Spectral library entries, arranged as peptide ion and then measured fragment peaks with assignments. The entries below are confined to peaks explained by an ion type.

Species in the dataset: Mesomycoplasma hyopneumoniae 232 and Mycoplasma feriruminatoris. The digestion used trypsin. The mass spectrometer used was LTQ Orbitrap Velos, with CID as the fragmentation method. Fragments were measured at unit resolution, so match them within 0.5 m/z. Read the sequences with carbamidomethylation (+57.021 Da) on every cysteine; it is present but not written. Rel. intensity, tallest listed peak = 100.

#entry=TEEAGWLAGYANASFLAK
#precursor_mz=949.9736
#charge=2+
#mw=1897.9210
M/Z | RelativeIntensity | assignment
--- | --- | ---
431.10 | 3 | b4
470.15 | 3 | b5-H2O
478.27 | 4 | y4
565.40 | 6 | y5
636.39 | 5 | y6
646.35 | 5 | a6
656.26 | 9 | b6-H2O
657.19 | 3 | b6-H2O 13C
674.20 | 9 | b6
675.28 | 4 | b6 13C
750.41 | 19 | y7
751.33 | 10 | y7 13C
759.38 | 5 | a7
769.33 | 16 | b7-H2O
787.36 | 13 | b7
788.31 | 3 | b7 13C
821.46 | 36 | y8
822.43 | 21 | y8 13C
830.40 | 6 | a8
840.47 | 18 | b8-H2O
841.40 | 10 | b8-H2O 13C
858.40 | 17 | b8
859.38 | 7 | b8 13C
897.45 | 9 | b9-H2O
898.38 | 3 | b9-H2O 13C
915.42 | 7 | b9
916.41 | 3 | b9 13C
984.50 | 27 | y9
985.59 | 12 | y9 13C
1041.51 | 100 | y10
1042.51 | 58 | y10 13C
1078.43 | 9 | b10
1079.43 | 6 | b10 13C
1095.58 | 3 | y11-NH3
1112.60 | 84 | y11
1113.56 | 54 | y11 13C
1131.47 | 3 | b11-H2O
1149.54 | 7 | b11
1150.47 | 4 | b11 13C
1225.67 | 51 | y12
1226.68 | 31 | y12 13C
1334.60 | 3 | b13
1335.55 | 3 | b13 13C
1411.72 | 6 | y13
1412.71 | 4 | y13 13C
1421.61 | 4 | b14
1422.65 | 3 | b14 13C
1468.79 | 8 | y14
1469.79 | 7 | y14 13C
1539.94 | 3 | y15
1752.90 | 4 | b17
1753.81 | 3 | b17 13C
END
Estimated probability: 90%

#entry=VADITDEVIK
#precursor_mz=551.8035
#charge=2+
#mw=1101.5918
M/Z | RelativeIntensity | assignment
--- | --- | ---
171.06 | 11 | b2
286.09 | 29 | b3
399.21 | 11 | b4
482.25 | 10 | b5-H2O
488.42 | 12 | y4
500.26 | 5 | b5
603.35 | 25 | y5
604.39 | 6 | y5 13C
704.40 | 100 | y6
705.41 | 26 | y6 13C
817.44 | 20 | y7
818.59 | 9 | y7 13C
932.52 | 93 | y8
933.55 | 36 | y8 13C
956.54 | 6 | b9
1003.60 | 14 | y9
1004.55 | 5 | y9 13C
END
Estimated probability: 99%

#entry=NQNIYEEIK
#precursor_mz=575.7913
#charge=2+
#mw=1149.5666
M/Z | RelativeIntensity | assignment
--- | --- | ---
226.09 | 18 | b2-NH3
243.11 | 21 | b2
260.19 | 12 | y2
339.23 | 5 | b3-H2O
340.25 | 7 | b3-NH3
357.30 | 17 | b3
371.27 | 6 | y3-H2O
389.31 | 10 | y3
453.23 | 9 | b4-NH3
470.28 | 33 | b4
471.34 | 6 | b4 13C
518.52 | 42 | y4
519.41 | 14 | y4 13C
633.44 | 5 | b5
681.43 | 100 | y5
682.36 | 28 | y5 13C
762.55 | 4 | b6
794.50 | 36 | y6
795.51 | 12 | y6 13C
874.41 | 6 | b7-NH3
891.48 | 14 | b7
892.46 | 5 | b7 13C
908.55 | 84 | y7
909.54 | 25 | y7 13C
987.50 | 5 | b8-NH3
1004.66 | 6 | b8
END
Estimated probability: 99%

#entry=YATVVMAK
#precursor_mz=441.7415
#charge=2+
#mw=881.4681
M/Z | RelativeIntensity | assignment
--- | --- | ---
207.02 | 29 | a2
218.15 | 3 | y2
235.06 | 29 | b2
274.18 | 3 | y5++
315.72 | 39 | y6-H2O++
318.13 | 4 | b3-H2O
324.65 | 2 | y6++
336.10 | 5 | b3
349.15 | 8 | y3
351.13 | 9 | y7-H2O++
448.24 | 27 | y4
449.32 | 3 | y4 13C
516.37 | 3 | b5-H2O
547.37 | 24 | y5
548.32 | 3 | y5 13C
630.36 | 8 | y6-H2O
631.44 | 2 | y6-H2O 13C
647.36 | 2 | b6-H2O
648.38 | 100 | y6
649.39 | 14 | y6 13C
701.38 | 19 | y7-H2O
702.48 | 5 | y7-H2O 13C
718.39 | 3 | b7-H2O
719.41 | 11 | y7
720.58 | 2 | y7 13C
END
Estimated probability: 99%

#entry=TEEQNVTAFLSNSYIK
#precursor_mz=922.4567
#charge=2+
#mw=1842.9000
M/Z | RelativeIntensity | assignment
--- | --- | ---
423.22 | 2 | y3
488.24 | 3 | b4
510.26 | 5 | y4
584.28 | 3 | b5-H2O
585.19 | 5 | b5-NH3
602.23 | 4 | b5
607.33 | 2 | y5-NH3
624.31 | 10 | y5
625.33 | 3 | y5 13C
683.27 | 9 | b6-H2O
684.27 | 11 | b6-NH3
685.27 | 3 | b6-NH3 13C
694.29 | 2 | y6-NH3
701.29 | 19 | b6
702.32 | 6 | b6 13C
711.38 | 46 | y6
712.37 | 14 | y6 13C
784.38 | 4 | b7-H2O
802.34 | 5 | b7
803.34 | 2 | b7 13C
824.45 | 36 | y7
825.45 | 13 | y7 13C
855.38 | 9 | b8-H2O
856.42 | 9 | b8-NH3
857.35 | 2 | b8-NH3 13C
873.41 | 9 | b8
874.42 | 3 | b8 13C
971.52 | 53 | y8
972.49 | 27 | y8 13C
1002.43 | 4 | b9-H2O
1003.46 | 6 | b9-NH3
1004.52 | 2 | b9-NH3 13C
1020.44 | 8 | b9
1021.46 | 4 | b9 13C
1042.56 | 34 | y9
1043.56 | 18 | y9 13C
1115.53 | 5 | b10-H2O
1116.54 | 7 | b10-NH3
1125.69 | 3 | y10-H2O
1133.54 | 9 | b10
1134.52 | 7 | b10 13C
1143.61 | 100 | y10
1144.60 | 58 | y10 13C
1220.64 | 3 | b11
1242.74 | 13 | y11
1243.71 | 9 | y11 13C
1356.74 | 11 | y12
1357.81 | 7 | y12 13C
1484.80 | 3 | y13
1485.76 | 3 | y13 13C
1697.82 | 3 | b15
1698.85 | 4 | b15 13C
END
Estimated probability: 99%